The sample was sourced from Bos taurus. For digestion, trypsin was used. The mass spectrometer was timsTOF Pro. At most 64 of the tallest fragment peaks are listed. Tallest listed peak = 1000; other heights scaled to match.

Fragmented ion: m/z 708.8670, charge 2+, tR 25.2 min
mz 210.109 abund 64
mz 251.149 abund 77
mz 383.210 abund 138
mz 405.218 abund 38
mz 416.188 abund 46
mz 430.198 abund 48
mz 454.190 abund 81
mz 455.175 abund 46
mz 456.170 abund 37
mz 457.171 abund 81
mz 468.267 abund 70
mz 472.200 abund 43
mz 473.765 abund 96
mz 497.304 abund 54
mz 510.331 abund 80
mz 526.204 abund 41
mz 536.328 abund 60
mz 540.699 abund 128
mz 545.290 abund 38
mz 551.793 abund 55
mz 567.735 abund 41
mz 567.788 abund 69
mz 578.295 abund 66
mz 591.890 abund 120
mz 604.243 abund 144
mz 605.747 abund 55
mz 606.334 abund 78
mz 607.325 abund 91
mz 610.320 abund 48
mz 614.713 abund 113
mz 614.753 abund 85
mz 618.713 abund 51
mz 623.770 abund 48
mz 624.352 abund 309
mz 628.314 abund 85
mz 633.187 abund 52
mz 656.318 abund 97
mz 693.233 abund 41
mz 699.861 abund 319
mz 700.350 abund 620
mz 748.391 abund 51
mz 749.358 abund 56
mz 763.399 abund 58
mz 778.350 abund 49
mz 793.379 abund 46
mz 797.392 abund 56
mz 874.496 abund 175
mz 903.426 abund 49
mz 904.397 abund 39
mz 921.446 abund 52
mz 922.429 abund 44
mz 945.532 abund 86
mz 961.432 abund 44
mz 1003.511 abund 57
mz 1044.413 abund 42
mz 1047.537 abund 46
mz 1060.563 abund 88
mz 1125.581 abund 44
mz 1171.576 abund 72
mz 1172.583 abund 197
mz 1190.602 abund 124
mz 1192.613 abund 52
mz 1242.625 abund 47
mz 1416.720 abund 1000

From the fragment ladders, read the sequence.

Since the precursor at m/z 708.8670 has charge 2+, its neutral mass is 1415.719 Da.

Start at 19.018 (water plus a proton) and follow the y series from the C-terminus:
y ion 383.210: +364.192 = residues not identified by this step
y ion 624.352: +241.142 = a gap that could be L/I + Q
y ion 874.496: +250.144 = a gap that could be H + L/I
y ion 945.532: +71.036 = A
y ion 1060.563: +115.031 = D
MH+ exceeds the last y ion by 356.16, corresponding to residues not identified by this step

The b series is read from the N-terminus and starts from a proton (1.007):
b ion 472.200: +471.193 = residues not identified by this step
b ion 656.318: +184.118 = a gap that could be A + L/I
b ion 793.379: +137.061 = H
b ion 921.446: +128.067 = Q
b ion 1171.576: +250.130 = a gap that could be H + L/I
b ion 1242.625: +71.049 = A
Gap from the last b ion to MH+ - H2O: 156.09 = R

b 656.318 plus y 874.496 differs from the neutral mass plus two protons by 113.08 = L/I
b 921.446 plus y 383.210 differs from the neutral mass plus two protons by 113.08 = L/I
b 1171.576 plus y 383.210 differs from the neutral mass plus two protons by 137.05 = H

What the steps support is [356.16]DALHQLHAR; they leave the rest open. L is written for L/I.

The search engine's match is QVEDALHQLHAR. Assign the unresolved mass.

Gap 356.16 -> QVE (356.170)
Whole peptide: calculated 1415.727 Da, measured 1415.719.

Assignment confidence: 99%
Ions assigned: 251.149 is internal-LH, 383.210 is y3, 454.190 is b4-H2O, 455.175 is b4-NH3, 472.200 is b4, 526.204 is b5-NH3, 607.325 is y5-NH3, 624.352 is y5, 656.318 is b6, 699.861 is parent-H2O²⁺, 700.350 is parent-NH3²⁺, 793.379 is b7, 874.496 is y7, 903.426 is b8-H2O, 904.397 is b8-NH3, 921.446 is b8, 945.532 is y8, 1060.563 is y9, 1171.576 is b10, 1172.583 is y10-NH3, 1242.625 is b11, 1416.720 is parent